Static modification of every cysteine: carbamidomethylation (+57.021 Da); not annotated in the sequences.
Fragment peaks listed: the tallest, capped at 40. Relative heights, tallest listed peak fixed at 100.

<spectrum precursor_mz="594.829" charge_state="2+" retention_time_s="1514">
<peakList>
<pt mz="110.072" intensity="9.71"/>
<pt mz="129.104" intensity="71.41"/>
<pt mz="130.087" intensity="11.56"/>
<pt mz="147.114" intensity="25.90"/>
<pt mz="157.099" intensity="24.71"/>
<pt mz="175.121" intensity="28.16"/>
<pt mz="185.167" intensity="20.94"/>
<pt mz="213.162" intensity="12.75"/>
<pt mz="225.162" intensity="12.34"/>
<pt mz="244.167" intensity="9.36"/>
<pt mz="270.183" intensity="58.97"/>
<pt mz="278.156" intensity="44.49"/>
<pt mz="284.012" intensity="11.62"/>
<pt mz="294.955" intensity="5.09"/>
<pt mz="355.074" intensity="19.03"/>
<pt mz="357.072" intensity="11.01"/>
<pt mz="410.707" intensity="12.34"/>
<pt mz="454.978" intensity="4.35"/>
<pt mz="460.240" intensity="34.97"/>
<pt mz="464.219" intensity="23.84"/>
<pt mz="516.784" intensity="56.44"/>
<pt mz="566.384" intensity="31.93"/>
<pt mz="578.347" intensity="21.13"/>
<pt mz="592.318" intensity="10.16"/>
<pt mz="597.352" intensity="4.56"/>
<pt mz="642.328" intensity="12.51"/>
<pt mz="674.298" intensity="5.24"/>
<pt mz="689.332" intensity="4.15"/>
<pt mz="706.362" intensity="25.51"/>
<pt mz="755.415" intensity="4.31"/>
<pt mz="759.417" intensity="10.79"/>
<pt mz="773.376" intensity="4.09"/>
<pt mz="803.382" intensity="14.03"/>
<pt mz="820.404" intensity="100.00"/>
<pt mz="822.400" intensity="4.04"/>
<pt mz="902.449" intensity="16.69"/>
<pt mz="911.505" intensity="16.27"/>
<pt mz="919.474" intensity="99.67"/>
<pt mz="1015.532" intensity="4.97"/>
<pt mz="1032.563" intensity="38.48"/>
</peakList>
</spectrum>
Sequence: GVIVNNKGEMK, secure
Intensity explained: 78%
Bond coverage: 8 of 10
Source protein: Large ribosomal subunit protein uL14 (RPL23, P62829)
Precursor neutral mass: 1187.643 Da
Fragment ions:
- 129.10: a2+
- 130.09: y1-NH3+
- 147.11: y1+
- 157.10: b2+
- 185.17: internal VI-CO
- 213.16: internal VI
- 270.18: b3+
- 278.16: y2+
- 410.71: y7++
- 460.24: y8++
- 464.22: y4+
- 516.78: y9++
- 592.32: y5+
- 689.33: y6-NH3+
- 706.36: y6+
- 803.38: y7-NH3+
- 820.40: y7+
- 902.45: y8-NH3+
- 911.51: b9+
- 919.47: y8+
- 1015.53: y9-NH3+
- 1032.56: y9+

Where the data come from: Derived from Homo sapiens. These are HCD spectra.